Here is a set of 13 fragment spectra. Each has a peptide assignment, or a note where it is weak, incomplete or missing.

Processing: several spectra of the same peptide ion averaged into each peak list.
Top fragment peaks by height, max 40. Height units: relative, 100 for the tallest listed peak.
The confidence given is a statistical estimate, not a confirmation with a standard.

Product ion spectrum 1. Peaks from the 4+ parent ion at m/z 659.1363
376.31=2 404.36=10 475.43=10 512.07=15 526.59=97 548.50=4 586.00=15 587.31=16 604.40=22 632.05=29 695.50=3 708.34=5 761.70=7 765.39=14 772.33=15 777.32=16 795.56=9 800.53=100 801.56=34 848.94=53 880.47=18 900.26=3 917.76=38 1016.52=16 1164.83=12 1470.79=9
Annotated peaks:
m/z 1016.52: y9
m/z 1470.79: y13
m/z 848.94: y15 2+ +LI
m/z 917.76: y16 2+ +H
m/z 404.36: b1 +(itraq8)-V
m/z 475.43: b2 +A
m/z 800.53: b5 +LVL
m/z 586.00: b13 3+
m/z 376.31: a1
m/z 801.56: b5 isotope
Sequences that fit:
  (itraq8)-VALVLHLIPLPFHDNAFVASR (highly likely)
Modified residues: an iTRAQ 8-plex tag on the N-terminus

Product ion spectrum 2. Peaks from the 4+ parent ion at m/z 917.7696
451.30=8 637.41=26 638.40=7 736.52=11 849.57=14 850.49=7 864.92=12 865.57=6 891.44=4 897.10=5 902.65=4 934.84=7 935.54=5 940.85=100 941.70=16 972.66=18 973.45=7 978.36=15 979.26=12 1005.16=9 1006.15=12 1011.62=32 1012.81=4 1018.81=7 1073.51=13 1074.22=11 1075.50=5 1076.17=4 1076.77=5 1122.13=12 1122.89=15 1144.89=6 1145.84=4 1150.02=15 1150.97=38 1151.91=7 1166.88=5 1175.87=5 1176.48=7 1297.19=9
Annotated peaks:
m/z 451.30: y1 +K(itraq8)
m/z 637.41: y2 +W
m/z 736.52: y3 +V
m/z 849.57: y4 +L
m/z 1076.77: y6 +NI
m/z 1018.81: b17 2+
m/z 1075.50: b18 2+ +N
m/z 1175.87: b20 2+ +SI
m/z 1297.19: b23 2+ +GNA
m/z 1166.88: b20-H2O 2+
m/z 638.40: y2 isotope
m/z 850.49: y4 isotope
Sequences that fit:
  (itraq8)-QIVLVGSMGGTNINHPLNSIGNANILVWK(itraq8) (highly likely)
Modified residues: an iTRAQ 8-plex tag on the N-terminus and an iTRAQ 8-plex tag on K29; Taxon: Arabidopsis thaliana

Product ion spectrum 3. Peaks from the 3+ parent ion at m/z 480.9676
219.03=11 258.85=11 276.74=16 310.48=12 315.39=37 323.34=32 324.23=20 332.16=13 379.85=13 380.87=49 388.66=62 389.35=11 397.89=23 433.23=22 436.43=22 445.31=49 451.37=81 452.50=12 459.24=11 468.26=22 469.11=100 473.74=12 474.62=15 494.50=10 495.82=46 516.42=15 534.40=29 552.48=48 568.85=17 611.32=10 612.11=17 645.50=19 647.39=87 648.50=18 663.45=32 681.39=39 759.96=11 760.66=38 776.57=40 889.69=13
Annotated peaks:
m/z 451.37: y1 +K(itraq8)
m/z 552.48: y2 +T
m/z 276.74: y2 2+
m/z 681.39: y3 +E
m/z 397.89: y4 2+ +L
m/z 433.23: b1 +(itraq8)-Q
m/z 534.40: b2 +T
m/z 647.39: b3 +L
m/z 760.66: b4 +L
m/z 380.87: b4 2+
m/z 889.69: b5 +E
m/z 445.31: b5 2+
m/z 495.82: b6 2+ +T
m/z 516.42: b2-H2O
m/z 436.43: b5-H2O 2+
m/z 452.50: y1 isotope
m/z 648.50: b3 isotope
Sequences that fit:
  (itraq8)-QTLLETK(itraq8) (almost certain)
Modified residues: an iTRAQ 8-plex tag on the N-terminus and an iTRAQ 8-plex tag on K7; Taxon: Arabidopsis thaliana

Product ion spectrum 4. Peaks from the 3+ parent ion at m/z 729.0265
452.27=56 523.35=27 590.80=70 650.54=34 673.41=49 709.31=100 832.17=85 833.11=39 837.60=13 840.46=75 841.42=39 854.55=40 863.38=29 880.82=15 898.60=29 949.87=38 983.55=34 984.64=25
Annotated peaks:
m/z 452.27: y3 +YNR
m/z 523.35: y4 +A
m/z 709.31: y6 +EG
m/z 840.46: y7 +M
m/z 854.55: b5
m/z 983.55: b6 +E
m/z 673.41: b9 2+ +QSF
m/z 832.17: b12 2+ +MEG
m/z 863.38: y15-H2O 2+
m/z 841.42: y7 isotope
m/z 984.64: b6 isotope
Sequences that fit:
  (itraq8)-HAVELEQSFMEGAYNR (highly likely)
Modified residues: an iTRAQ 8-plex tag on the N-terminus

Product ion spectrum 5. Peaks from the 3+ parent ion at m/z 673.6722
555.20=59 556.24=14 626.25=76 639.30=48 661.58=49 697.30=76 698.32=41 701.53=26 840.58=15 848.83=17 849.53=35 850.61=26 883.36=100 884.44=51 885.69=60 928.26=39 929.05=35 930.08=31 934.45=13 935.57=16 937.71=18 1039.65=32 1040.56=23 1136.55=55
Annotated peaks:
m/z 555.20: y5
m/z 626.25: y6 +A
m/z 697.30: y7 +A
m/z 883.36: y8 +W
m/z 1136.55: b9
m/z 556.24: y5 isotope
m/z 698.32: y7 isotope
m/z 884.44: y8 isotope
Sequences that fit:
  (itraq8)-GMEGSTLGVWAAHGEGR (highly likely)
Modified residues: an iTRAQ 8-plex tag on the N-terminus; Taxon: Arabidopsis thaliana

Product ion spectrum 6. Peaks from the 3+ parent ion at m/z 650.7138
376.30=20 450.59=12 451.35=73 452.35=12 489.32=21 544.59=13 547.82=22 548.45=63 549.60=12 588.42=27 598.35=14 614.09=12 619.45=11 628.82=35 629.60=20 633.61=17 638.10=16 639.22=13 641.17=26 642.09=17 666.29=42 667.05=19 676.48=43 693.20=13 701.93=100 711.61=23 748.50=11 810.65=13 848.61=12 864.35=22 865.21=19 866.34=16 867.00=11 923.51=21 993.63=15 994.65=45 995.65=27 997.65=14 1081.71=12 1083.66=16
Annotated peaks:
m/z 451.35: y1 +K(itraq8)
m/z 548.45: y2 +P
m/z 619.45: y3 +A
m/z 676.48: y4 +G
m/z 638.10: b8 2+
m/z 666.29: b9 2+ +G
m/z 701.93: b10 2+ +A
m/z 628.82: b8-H2O 2+
m/z 452.35: y1 isotope
m/z 549.60: y2 isotope
Sequences that fit:
  (itraq8)-NVIIEQSWGAPK(itraq8) (highly likely)
Modified residues: an iTRAQ 8-plex tag on the N-terminus and an iTRAQ 8-plex tag on K12; Taxon: Arabidopsis thaliana

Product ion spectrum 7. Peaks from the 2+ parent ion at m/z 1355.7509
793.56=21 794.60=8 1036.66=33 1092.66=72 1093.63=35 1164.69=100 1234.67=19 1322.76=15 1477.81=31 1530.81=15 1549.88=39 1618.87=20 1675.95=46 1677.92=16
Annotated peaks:
m/z 1234.67: y8
m/z 1618.87: y12
m/z 1675.95: y13 +G
m/z 793.56: b4
m/z 1092.66: b7 +ELG
m/z 1530.81: y11-NH3
m/z 794.60: b4 isotope
m/z 1093.63: b7 isotope
Sequences that fit:
  (itraq8)-IFVEELGAPESSLLNC(cam)VPK(itraq8) (about even)

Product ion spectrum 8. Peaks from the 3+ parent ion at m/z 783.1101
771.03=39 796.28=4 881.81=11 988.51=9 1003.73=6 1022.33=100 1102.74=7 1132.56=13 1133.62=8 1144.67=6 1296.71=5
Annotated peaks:
m/z 1102.74: y6
m/z 881.81: y12 2+
m/z 988.51: b6
Sequences that fit:
  (itraq8)-AIPSWELSGFVEYIK(itraq8) (about even)

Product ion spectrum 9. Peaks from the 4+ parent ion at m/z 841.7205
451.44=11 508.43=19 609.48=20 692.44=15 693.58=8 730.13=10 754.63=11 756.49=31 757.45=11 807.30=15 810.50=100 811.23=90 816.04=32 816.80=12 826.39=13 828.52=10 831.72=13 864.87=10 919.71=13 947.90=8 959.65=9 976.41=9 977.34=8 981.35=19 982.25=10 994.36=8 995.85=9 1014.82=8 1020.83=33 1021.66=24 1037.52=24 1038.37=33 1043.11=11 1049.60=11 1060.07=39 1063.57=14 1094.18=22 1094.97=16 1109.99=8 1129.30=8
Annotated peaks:
m/z 451.44: y1 +K(itraq8)
m/z 508.43: y2 +G
m/z 609.48: y3 +T
m/z 756.49: y4 +F
m/z 919.71: y5 +Y
m/z 810.50: b11 2+
m/z 981.35: b14 2+ +PPF
m/z 1037.52: b15 2+ +I
m/z 1094.18: b16 2+ +L
m/z 959.65: b6-H2O or y6-NH3
m/z 757.45: y4 isotope
Sequences that fit:
  (itraq8)-FVLITVHDYNLPPFILSNGYFTGK(itraq8) (highly likely)
Modified residues: an iTRAQ 8-plex tag on the N-terminus and an iTRAQ 8-plex tag on K24; Taxon: Arabidopsis thaliana

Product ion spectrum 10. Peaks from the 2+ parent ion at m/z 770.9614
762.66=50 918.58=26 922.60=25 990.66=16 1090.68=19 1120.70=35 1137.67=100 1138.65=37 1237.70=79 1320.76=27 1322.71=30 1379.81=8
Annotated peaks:
m/z 1137.67: y8
m/z 918.58: b6
m/z 1090.68: b8 +AT
m/z 1120.70: y8-NH3
m/z 1138.65: y8 isotope
Sequences that fit:
  (itraq8)-VTDALNATK(itraq8) (highly likely)
Modified residues: an iTRAQ 8-plex tag on the N-terminus and an iTRAQ 8-plex tag on K9

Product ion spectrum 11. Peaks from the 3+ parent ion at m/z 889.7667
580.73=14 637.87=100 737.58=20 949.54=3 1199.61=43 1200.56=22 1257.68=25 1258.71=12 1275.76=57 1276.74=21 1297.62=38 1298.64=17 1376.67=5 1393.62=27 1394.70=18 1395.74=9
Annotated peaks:
m/z 1199.61: y11
m/z 1393.62: y13 +PP
m/z 580.73: b8 2+
m/z 637.87: b9 2+ +N
m/z 1376.67: y13-NH3
m/z 1257.68: b9-NH3
m/z 1200.56: y11 isotope
m/z 1258.71: b9-NH3 isotope
m/z 1394.70: y13 isotope
Sequences that fit:
  (itraq8)-C(cam)RPAVTGNNPPPPGPDC(cam)C(cam)AVAR (about even)

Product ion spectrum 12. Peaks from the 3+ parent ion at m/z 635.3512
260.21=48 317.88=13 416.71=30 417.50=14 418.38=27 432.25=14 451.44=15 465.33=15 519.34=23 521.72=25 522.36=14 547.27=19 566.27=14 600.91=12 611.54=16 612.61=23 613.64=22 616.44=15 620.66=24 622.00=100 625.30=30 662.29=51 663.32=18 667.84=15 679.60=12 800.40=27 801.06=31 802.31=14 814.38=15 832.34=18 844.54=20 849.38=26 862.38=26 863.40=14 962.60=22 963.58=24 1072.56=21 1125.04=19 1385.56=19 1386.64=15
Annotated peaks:
m/z 432.25: y3 +TRR
m/z 260.21: y4 2+ +S
m/z 317.88: y5 2+ +D
m/z 832.34: y7 +PT
m/z 416.71: y7 2+
m/z 521.72: y9 2+ +PI
m/z 622.00: y11 2+ +VT
m/z 679.60: y12 2+ +D
m/z 418.38: b1 +(itraq8)-I
m/z 547.27: b2 +E
m/z 662.29: b3 +D
m/z 862.38: b5 +VT
m/z 1072.56: b7 +PI
m/z 1385.56: b10 +PTD
m/z 814.38: y7-H2O
m/z 519.34: y4 or a2
m/z 663.32: b3 isotope
m/z 863.40: b5 isotope
m/z 1386.64: b10 isotope
Sequences that fit:
  (itraq8)-IEDVTPIPTDSTRR (almost certain)
Modified residues: an iTRAQ 8-plex tag on the N-terminus

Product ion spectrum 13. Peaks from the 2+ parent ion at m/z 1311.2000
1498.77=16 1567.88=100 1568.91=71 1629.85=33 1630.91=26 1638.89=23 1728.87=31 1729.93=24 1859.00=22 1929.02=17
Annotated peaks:
m/z 1567.88: y12
m/z 1638.89: y13 +A
m/z 1629.85: b11
m/z 1728.87: b12 +V
m/z 1498.77: b10-H2O
m/z 1568.91: y12 isotope
m/z 1630.91: b11 isotope
m/z 1729.93: b12 isotope
Sequences that fit:
  (itraq8)-LLYEC(cam)APMSFIVEQAGGK(itraq8) (about even)

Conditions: Sample: Arabidopsis thaliana. Fragmentation type: CID. The fragment scans are low resolution (about ±0.5 m/z).